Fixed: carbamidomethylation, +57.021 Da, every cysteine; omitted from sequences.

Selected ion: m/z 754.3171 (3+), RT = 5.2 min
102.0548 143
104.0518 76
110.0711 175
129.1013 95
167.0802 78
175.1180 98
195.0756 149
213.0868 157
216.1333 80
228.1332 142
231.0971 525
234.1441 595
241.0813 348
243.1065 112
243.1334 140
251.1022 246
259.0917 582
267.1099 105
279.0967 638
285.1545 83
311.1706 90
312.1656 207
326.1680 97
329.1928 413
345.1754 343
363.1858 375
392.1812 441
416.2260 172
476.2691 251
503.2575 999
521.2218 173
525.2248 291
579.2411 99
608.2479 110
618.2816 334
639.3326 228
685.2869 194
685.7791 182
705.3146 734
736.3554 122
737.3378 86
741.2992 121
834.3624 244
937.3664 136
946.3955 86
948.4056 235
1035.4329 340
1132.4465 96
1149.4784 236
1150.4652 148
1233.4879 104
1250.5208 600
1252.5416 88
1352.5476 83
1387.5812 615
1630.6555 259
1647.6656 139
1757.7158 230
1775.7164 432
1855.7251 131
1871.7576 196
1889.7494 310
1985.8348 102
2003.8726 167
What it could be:
* EELNGAMEHTNSNESDSSPGR - 99%
Calculated mass: 2259.9298 Da | Backbone bonds with an ion: 16 of 20 | Neutral mass: 2259.929 Da
Ion assignments: a1 at 102.0548, imm. M at 104.0518, imm. H at 110.0711, y1 at 175.1180, LN internal at 228.1332, a2 at 231.0971, b2-H2O at 241.0813, NGA internal at 243.1065, EL internal at 243.1334, b2 at 259.0917, EH internal at 267.1099, LNG internal at 285.1545, y3-NH3 at 312.1656, y3 at 329.1928, y4 at 416.2260, y5 at 503.2575, b5-H2O at 525.2248, y6 at 618.2816, y13-H2O++ at 685.2869, y13-NH3++ at 685.7791, y7 at 705.3146, y8 at 834.3624, y9 at 948.4056, y10 at 1035.4329, y11-NH3 at 1132.4465, y11 at 1149.4784, y12-NH3 at 1233.4879, y12 at 1250.5208, y13 at 1387.5812, y15-NH3 at 1630.6555, y15 at 1647.6656, y17-H2O at 1757.7158, y17 at 1775.7164, y18-H2O at 1871.7576, y18 at 1889.7494, y19-NH3 at 1985.8348

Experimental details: For digestion, trypsin was used. Which instrument? Orbitrap Fusion Lumos.